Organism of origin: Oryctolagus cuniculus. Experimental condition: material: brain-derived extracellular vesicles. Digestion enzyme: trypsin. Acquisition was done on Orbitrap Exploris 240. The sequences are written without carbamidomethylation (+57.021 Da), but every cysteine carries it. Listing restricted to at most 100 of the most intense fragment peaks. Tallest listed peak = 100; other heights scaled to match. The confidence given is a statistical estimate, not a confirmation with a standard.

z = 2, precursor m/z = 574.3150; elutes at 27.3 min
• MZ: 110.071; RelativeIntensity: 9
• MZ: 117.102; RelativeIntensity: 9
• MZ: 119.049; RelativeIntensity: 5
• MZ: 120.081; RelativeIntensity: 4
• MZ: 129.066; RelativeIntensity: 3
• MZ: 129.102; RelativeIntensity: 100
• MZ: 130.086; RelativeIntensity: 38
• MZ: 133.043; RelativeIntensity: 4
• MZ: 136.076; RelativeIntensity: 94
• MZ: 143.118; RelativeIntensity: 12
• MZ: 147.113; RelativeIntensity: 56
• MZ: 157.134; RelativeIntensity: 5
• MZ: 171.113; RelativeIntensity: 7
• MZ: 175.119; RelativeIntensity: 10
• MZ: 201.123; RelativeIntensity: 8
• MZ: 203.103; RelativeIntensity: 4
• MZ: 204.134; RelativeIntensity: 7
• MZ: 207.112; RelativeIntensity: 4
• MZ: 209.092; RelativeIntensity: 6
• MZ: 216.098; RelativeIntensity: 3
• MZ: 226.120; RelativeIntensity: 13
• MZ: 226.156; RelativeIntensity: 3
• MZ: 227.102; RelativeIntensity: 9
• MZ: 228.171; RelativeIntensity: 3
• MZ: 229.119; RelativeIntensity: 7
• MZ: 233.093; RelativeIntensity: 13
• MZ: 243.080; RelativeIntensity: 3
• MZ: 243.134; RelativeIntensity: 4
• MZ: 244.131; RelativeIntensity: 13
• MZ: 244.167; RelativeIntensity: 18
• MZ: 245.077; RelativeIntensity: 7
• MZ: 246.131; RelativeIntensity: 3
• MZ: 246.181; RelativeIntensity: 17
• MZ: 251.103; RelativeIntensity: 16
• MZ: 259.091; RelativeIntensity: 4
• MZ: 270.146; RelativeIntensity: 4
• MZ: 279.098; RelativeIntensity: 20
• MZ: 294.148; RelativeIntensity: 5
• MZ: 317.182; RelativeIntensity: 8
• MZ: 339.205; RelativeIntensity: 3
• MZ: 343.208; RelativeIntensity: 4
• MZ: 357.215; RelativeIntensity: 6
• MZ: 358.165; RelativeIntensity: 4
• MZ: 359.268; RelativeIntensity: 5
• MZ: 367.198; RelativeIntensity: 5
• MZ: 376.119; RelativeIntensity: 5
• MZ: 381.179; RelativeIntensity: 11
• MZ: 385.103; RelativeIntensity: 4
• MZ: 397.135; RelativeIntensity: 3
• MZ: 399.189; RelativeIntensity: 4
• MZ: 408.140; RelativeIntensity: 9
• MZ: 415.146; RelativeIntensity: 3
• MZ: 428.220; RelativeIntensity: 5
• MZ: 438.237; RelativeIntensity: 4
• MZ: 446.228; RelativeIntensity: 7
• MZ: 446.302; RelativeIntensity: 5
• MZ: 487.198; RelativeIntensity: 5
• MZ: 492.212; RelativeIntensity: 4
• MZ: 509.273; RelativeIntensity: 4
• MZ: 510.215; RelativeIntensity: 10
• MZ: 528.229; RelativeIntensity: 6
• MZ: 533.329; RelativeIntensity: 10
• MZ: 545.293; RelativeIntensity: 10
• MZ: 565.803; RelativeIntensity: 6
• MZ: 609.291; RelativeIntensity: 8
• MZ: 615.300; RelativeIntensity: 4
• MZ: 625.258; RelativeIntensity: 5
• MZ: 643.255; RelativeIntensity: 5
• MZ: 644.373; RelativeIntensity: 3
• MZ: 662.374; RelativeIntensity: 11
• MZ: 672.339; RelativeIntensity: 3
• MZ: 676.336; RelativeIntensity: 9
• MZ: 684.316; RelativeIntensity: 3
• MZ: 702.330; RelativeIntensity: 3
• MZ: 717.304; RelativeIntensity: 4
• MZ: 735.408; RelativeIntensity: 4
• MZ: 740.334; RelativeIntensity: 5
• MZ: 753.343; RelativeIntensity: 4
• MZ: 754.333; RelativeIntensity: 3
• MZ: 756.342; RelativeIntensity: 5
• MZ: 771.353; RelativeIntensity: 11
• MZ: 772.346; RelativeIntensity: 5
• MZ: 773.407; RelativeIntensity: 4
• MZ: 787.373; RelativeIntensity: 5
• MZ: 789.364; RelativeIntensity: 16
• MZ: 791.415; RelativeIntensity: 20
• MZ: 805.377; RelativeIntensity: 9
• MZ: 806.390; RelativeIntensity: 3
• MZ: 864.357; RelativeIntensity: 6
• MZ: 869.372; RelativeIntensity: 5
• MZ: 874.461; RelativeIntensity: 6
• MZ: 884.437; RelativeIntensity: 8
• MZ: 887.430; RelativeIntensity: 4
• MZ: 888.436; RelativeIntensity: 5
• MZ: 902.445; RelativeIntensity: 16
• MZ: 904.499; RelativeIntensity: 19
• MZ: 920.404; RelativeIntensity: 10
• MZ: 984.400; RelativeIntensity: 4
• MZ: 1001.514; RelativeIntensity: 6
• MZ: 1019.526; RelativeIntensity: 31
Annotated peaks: 147.113 (y1 +K), 246.181 (y2 +V), 359.268 (y3 +L), 446.302 (y4 +S), 533.329 (y5 +S), 662.374 (y6 +E), 791.415 (y7 +E), 904.499 (y8 +I), 1019.526 (y9 +D), 244.131 (b2 +KD), 357.215 (b3 +I), 615.300 (b5 +EE), 702.330 (b6 +S), 789.364 (b7 +S), 902.445 (b8 +L), 1001.514 (b9 +V), 129.102 (y1-H2O), 130.086 (y1-NH3), 228.171 (y2-H2O), 773.407 (y7-H2O), 226.120 (b2-H2O), 227.102 (b2-NH3), 339.205 (b3-H2O), 684.316 (b6-H2O), 771.353 (b7-H2O), 884.437 (b8-H2O), 565.803 (precursor-NH3++)
Leading candidate: KDIEESSLVK (near certain)
Modifications: none; Formula: C49H86N12O19; Bond coverage: 9 of 9; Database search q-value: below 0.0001
Apparently also in the isolation window: YDEMVESM(+15.99)K, charge 2, m/z 574.24; its peaks: 279.098 (b2), 294.148 (y2), 381.179 (y3), 408.140 (b3), 609.291 (y5), 740.334 (y6), 869.372 (y7), 984.400 (y8)